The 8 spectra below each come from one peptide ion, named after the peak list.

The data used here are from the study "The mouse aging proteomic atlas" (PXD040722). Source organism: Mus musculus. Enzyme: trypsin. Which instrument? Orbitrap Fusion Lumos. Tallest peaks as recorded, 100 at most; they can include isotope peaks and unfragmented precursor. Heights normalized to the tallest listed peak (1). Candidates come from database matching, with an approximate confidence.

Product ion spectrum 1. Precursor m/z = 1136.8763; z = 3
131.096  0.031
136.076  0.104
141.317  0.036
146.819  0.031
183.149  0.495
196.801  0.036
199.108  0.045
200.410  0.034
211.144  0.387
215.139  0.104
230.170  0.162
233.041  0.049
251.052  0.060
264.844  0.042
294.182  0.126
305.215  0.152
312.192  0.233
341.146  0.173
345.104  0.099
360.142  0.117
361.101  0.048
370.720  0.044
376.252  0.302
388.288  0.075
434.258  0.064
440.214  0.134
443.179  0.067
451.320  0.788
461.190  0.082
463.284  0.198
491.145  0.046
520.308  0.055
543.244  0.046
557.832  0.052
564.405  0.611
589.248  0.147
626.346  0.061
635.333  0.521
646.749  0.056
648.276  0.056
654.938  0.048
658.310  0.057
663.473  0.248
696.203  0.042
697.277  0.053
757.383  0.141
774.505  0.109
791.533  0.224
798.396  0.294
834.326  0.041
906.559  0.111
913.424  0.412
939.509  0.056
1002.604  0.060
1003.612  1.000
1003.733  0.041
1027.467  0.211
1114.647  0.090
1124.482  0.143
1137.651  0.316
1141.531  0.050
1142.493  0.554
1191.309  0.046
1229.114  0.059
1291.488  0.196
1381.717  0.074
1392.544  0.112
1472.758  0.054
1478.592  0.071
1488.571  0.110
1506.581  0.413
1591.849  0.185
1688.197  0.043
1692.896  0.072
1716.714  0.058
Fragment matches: 451.32 y1; 564.41 y2; 663.47 y3; 791.53 y4; 906.56 y5; 1003.61 y6; 1381.72 y9; 1591.85 y11; 1692.90 y12; 376.25 b1; 463.28 b2; 520.31 b3; 635.33 b4; 798.40 b5; 913.42 b6; 1027.47 b7; 1142.49 b8; 1291.49 b9; 1392.54 b10; 1506.58 b11; 1716.71 b13; 774.51 y4-NH3; 1114.65 y7-NH3; 1124.48 b8-H2O; 1488.57 b11-H2O; 1478.59 a11; 183.15 PI-CO internal; 199.11 TP internal; 211.14 PI internal; 215.14 IT internal; 233.04 C[+45.9877]T-H2O internal; 251.05 C[+45.9877]T internal; 294.18 PIT-H2O internal; 312.19 PIT internal; 341.15 QPD internal; 345.10 DND internal; 360.14 PLC[+45.9877] internal; 440.21 PDQV internal; 461.19 TPLC[+45.9877] internal; 589.25 PLC[+45.9877]TQ internal; 136.08 imm. Y; 305.22 cleaved tag
Sequence: [+304.2071]-ASGDYDNDC[+45.9877]TNPITPLC[+45.9877]TQPDQVIK[+304.2071] (90%)
Taxon: Mus musculus | Observed mass: 3407.607 Da

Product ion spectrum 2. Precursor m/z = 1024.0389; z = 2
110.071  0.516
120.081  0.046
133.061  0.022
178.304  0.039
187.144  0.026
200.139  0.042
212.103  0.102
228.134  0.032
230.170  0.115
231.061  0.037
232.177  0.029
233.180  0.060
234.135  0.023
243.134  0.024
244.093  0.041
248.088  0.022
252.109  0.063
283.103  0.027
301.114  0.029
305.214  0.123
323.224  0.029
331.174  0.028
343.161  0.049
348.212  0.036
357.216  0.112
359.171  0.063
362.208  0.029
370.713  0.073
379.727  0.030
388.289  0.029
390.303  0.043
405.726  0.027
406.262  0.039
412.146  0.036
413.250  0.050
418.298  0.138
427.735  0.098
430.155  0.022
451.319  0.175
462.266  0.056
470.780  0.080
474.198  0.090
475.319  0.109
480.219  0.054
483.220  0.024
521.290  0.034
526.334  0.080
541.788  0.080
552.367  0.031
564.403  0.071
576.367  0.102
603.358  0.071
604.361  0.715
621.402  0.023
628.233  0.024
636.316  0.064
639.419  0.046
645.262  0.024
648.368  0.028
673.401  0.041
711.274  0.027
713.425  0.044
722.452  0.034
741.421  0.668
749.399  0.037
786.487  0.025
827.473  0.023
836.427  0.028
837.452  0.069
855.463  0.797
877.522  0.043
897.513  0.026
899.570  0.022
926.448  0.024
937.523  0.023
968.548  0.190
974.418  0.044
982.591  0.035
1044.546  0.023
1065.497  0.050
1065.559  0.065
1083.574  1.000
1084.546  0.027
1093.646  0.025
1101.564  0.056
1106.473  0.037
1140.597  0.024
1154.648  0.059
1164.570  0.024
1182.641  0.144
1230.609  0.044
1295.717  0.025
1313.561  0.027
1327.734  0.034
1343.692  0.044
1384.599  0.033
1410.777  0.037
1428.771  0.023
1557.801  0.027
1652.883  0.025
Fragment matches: 451.32 y1; 564.40 y2; 406.26 b1; 521.29 b2; 636.32 b3; 749.40 b4; 836.43 b5; 1065.50 b7; 1164.57 b8; 1313.56 b9; 1384.60 b10; 305.21 cleaved tag
Sequence: [+304.2071]-TDDLSNDVC[+45.9877]AVLK[+304.2071] (90%)
Taxon: Mus musculus | Observed mass: 2046.063 Da

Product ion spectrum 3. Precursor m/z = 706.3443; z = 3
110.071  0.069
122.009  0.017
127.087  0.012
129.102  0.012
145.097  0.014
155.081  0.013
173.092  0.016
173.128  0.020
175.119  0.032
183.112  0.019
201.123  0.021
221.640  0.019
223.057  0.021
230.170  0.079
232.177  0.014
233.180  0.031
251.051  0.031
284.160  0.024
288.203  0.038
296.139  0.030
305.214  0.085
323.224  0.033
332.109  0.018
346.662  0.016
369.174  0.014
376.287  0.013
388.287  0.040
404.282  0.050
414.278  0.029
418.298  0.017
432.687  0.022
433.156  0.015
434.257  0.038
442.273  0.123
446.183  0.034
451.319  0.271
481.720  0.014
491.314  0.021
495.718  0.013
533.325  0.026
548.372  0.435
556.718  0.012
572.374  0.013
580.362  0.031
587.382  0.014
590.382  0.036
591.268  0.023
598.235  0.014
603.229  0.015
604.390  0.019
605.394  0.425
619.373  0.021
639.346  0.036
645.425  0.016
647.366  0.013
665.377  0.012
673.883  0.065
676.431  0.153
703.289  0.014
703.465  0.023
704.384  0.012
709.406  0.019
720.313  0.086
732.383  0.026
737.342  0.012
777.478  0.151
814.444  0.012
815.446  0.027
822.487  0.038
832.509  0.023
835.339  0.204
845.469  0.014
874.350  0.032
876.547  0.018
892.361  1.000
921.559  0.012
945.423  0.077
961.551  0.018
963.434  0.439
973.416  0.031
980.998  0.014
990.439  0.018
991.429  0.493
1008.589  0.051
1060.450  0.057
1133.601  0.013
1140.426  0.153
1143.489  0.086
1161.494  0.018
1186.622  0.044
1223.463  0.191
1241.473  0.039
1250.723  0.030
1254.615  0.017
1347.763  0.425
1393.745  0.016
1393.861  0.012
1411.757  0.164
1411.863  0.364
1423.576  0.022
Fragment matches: 451.32 y1; 548.37 y2; 605.39 y3; 676.43 y4; 777.48 y5; 876.55 y6; 442.27 b1; 221.64 b1++; 591.27 b2; 296.14 b2++; 720.31 b3; 835.34 b4; 892.36 b5; 991.43 b6; 1140.43 b7; 1241.47 b8; 587.38 y3-H2O; 874.35 b5-H2O; 973.42 b6-H2O; 1223.46 b8-H2O; 1423.58 b10-H2O; 414.28 a1; 963.43 a6; 127.09 GP-CO internal; 145.10 TA-CO internal; 155.08 GP internal; 173.09 TA internal; 173.13 TV-CO internal; 183.11 TV-H2O internal; 201.12 TV internal; 223.06 C[+45.9877]T-CO internal; 251.05 C[+45.9877]T internal; 110.07 imm. H; 305.21 cleaved tag
Sequence: [+304.2071]-HC[+45.9877]EDGVC[+45.9877]TVTAGPK[+304.2071] (90%)
Taxon: Mus musculus | Observed mass: 2116.011 Da

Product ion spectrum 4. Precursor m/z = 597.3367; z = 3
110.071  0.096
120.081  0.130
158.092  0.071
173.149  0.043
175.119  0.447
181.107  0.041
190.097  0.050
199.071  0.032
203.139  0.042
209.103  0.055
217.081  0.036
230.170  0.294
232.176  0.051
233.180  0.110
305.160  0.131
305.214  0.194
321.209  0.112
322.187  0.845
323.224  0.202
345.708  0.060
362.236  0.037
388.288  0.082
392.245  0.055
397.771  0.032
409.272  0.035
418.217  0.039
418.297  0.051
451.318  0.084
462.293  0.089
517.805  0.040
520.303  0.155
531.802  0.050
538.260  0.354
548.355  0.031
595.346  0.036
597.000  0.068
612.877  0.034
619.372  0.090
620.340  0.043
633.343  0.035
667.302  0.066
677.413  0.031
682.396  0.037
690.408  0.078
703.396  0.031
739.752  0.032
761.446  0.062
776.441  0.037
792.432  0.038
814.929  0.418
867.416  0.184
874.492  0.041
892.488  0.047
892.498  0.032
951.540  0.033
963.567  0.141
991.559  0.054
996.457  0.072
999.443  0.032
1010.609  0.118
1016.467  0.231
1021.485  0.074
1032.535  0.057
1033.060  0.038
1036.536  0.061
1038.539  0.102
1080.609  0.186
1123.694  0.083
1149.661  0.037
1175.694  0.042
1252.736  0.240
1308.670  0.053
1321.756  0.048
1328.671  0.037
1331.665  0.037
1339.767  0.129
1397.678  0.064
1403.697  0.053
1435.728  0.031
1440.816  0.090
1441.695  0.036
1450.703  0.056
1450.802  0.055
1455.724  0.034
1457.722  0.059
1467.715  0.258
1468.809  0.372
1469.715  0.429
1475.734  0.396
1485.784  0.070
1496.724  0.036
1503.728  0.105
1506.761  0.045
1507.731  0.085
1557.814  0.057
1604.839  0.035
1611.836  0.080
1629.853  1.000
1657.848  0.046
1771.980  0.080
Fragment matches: 175.12 y1; 322.19 y2; 538.26 y4; 667.30 y5; 867.42 y7; 996.46 y8; 362.24 b1; 397.77 b2++; 462.29 b3++; 1010.61 b4; 1123.69 b5; 1252.74 b6; 1339.77 b7; 1468.81 b8; 158.09 y1-NH3; 305.16 y2-NH3; 1321.76 b7-H2O; 1450.80 b8-H2O; 1440.82 a8; 120.08 imm. F; 305.21 cleaved tag
Sequence: (+304.21)-GK(+304.21)ESLESEFR (99%)
Molecular formula: C66[13C]14H130N16[15N]4O25 | Intensity explained: 34% | Bond coverage: 9 of 9 | Observed mass: 1788.988 Da

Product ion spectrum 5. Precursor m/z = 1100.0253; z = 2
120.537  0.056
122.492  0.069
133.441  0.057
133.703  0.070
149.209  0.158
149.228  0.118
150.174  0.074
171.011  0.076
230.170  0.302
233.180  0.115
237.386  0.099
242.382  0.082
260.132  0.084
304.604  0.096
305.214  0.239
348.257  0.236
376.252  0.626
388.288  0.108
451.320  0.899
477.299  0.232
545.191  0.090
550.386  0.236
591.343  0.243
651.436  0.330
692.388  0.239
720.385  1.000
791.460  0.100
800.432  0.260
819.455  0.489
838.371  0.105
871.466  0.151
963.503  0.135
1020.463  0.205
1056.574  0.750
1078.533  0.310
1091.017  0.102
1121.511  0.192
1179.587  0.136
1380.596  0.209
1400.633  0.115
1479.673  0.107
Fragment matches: 451.32 y1; 550.39 y2; 651.44 y3; 800.43 y4; 871.47 y5; 1020.46 y6; 1121.51 y7; 1380.60 y10; 1479.67 y11; 376.25 b1; 477.30 b2; 591.34 b3; 720.39 b4; 819.46 b5; 963.50 b7; 1078.53 b8; 1179.59 b9; 348.26 a1; 692.39 a4; 791.46 a5; 1091.02 prec-H2O++; 305.21 cleaved tag
Sequence: [+304.2071]-ATNEVGSDTC[+45.9877]AC[+45.9877]TVK[+304.2071] (90%)
Taxon: Mus musculus | Observed mass: 2198.036 Da

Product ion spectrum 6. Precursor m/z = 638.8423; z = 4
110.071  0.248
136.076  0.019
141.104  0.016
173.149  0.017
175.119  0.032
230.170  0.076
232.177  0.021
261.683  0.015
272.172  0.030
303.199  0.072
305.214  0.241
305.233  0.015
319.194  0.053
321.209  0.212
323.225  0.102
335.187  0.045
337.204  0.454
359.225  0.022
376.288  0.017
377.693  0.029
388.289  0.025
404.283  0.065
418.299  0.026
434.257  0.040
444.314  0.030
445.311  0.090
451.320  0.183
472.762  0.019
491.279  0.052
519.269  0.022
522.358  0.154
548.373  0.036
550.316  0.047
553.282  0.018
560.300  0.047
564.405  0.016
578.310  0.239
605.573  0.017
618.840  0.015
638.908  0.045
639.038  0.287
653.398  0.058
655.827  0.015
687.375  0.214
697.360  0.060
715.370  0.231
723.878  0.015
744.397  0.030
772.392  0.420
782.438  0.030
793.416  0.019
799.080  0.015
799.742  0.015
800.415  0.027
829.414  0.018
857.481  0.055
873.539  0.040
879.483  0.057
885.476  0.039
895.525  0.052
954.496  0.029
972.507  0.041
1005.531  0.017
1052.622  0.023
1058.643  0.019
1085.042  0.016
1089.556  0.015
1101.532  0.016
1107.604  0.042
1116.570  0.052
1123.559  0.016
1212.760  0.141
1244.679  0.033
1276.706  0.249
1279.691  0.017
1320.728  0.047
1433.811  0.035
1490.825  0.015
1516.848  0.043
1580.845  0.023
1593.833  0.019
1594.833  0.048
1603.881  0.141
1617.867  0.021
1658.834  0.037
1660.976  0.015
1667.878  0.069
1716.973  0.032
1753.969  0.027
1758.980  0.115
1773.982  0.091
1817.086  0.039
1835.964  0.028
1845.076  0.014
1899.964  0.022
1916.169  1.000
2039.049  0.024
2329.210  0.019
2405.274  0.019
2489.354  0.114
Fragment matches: 451.32 y1; 522.36 y2; 261.68 y2++; 653.40 y3; 782.44 y4; 895.53 y5; 1107.60 y7; 1320.73 y9; 1433.81 y10; 1580.85 y11; 1667.88 y12; 434.26 b1; 491.28 b2; 578.31 b3; 715.37 b4; 772.39 b5; 885.48 b6; 972.51 b7; 829.41 b13++; 553.28 b13+++; 1899.96 b15; 1516.85 y11-CH4SO; 1603.88 y12-CH4SO; 1716.97 y13-CH4SO; 1773.98 y14-CH4SO; 560.30 b3-H2O; 697.36 b4-H2O; 377.69 b5-H2O++; 954.50 b7-H2O; 1101.53 b8-H2O; 1593.83 b13-CH4SO; 1835.96 b15-CH4SO; 550.32 a3; 687.38 a4; 744.40 a5; 857.48 a6; 110.07 imm. H; 305.21 cleaved tag
Sequence: (+304.21)-EGSHGLSM(+15.99)LGRPDIEMAK(+304.21) (99%)
Molecular formula: C96[13C]14H184N26[15N]4O34S2 | Intensity explained: 43% | Bond coverage: 15 of 17 | Taxon: Mus musculus | Observed mass: 2551.340 Da

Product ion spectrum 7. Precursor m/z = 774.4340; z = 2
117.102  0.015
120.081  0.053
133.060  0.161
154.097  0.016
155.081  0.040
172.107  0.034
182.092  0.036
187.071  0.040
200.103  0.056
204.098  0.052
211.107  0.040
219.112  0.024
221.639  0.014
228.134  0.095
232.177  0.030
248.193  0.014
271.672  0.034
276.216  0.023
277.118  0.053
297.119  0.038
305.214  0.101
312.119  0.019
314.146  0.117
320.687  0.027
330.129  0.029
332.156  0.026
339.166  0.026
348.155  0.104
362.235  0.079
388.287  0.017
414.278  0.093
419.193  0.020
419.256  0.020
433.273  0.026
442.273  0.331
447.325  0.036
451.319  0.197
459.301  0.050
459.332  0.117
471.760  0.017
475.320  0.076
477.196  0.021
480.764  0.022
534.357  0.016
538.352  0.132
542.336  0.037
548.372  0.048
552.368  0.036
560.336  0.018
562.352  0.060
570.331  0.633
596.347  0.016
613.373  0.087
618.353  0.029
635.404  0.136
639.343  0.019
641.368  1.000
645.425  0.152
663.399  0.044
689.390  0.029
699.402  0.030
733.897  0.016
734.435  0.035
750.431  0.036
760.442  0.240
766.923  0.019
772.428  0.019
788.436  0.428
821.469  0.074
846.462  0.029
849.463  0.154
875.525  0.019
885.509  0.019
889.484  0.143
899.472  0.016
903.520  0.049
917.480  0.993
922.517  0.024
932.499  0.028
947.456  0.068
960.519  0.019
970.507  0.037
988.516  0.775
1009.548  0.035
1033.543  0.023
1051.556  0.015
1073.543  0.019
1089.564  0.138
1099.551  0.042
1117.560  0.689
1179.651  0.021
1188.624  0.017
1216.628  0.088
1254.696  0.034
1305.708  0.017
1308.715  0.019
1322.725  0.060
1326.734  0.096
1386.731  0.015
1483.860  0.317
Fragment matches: 451.32 y1; 552.37 y2; 699.40 y3; 1073.54 y7; 362.24 b1; 475.32 b2; 562.35 b3; 663.40 b4; 734.44 b5; 849.46 b6; 750.43 y4-CH4SO; 922.52 y6-CH4SO; 1009.55 y7-CH4SO; 932.50 b7-CH4SO; 1033.54 b8-CH4SO; 447.33 a2; 534.36 a3; 635.40 a4; 821.47 a6; 305.21 cleaved tag
Sequence: (+304.21)-GLSTADM(+15.99)TK(+304.21) (90%)
Molecular formula: C53[13C]14H116N12[15N]4O22S | Intensity explained: 13% | Bond coverage: 8 of 8 | Taxon: Mus musculus | Observed mass: 1546.853 Da

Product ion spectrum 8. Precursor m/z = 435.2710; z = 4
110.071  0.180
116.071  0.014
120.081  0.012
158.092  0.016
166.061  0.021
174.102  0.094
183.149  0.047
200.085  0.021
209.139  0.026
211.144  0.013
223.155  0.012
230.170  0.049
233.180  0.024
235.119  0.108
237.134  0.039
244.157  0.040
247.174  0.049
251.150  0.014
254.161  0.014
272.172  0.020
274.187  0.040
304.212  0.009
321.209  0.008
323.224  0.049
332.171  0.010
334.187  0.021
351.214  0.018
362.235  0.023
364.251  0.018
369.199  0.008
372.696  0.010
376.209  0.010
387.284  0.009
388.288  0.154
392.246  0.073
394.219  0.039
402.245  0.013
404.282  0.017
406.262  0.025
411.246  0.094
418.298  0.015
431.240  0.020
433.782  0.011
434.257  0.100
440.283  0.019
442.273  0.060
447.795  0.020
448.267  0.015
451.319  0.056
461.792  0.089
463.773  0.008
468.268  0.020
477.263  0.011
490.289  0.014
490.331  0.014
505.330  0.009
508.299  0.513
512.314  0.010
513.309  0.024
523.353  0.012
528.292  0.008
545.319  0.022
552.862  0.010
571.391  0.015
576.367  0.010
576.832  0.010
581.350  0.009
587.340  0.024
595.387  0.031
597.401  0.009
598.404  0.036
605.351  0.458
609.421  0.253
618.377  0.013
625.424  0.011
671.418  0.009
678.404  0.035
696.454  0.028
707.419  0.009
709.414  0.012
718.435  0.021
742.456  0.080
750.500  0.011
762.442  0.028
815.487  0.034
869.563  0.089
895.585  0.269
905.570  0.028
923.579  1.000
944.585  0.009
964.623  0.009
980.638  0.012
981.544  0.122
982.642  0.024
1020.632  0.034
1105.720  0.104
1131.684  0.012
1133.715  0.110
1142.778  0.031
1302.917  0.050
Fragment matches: 274.19 y2; 411.25 y3; 508.30 y4; 605.35 y5; 718.44 y6; 815.49 y7; 923.58 b3; 1020.63 b4; 1133.72 b5; 158.09 y1-NH3; 394.22 y3-NH3; 490.29 y4-H2O; 905.57 b3-H2O; 406.26 a1; 895.59 a3; 1105.72 a5; 183.15 PL-CO internal; 209.14 HV-CO internal; 211.14 PL internal; 235.12 PH internal; 237.13 HV internal; 332.17 PPH internal; 334.19 PHV internal; 431.24 PPHV internal; 490.33 GK(+304.21) internal; 110.07 imm. H
Sequence: (+304.21)-EGK(+304.21)PLPPHVR (99%)
Molecular formula: C67[13C]14H134N18[15N]4O19 | Intensity explained: 59% | Bond coverage: 6 of 9 | Taxon: Mus musculus | Observed mass: 1737.055 Da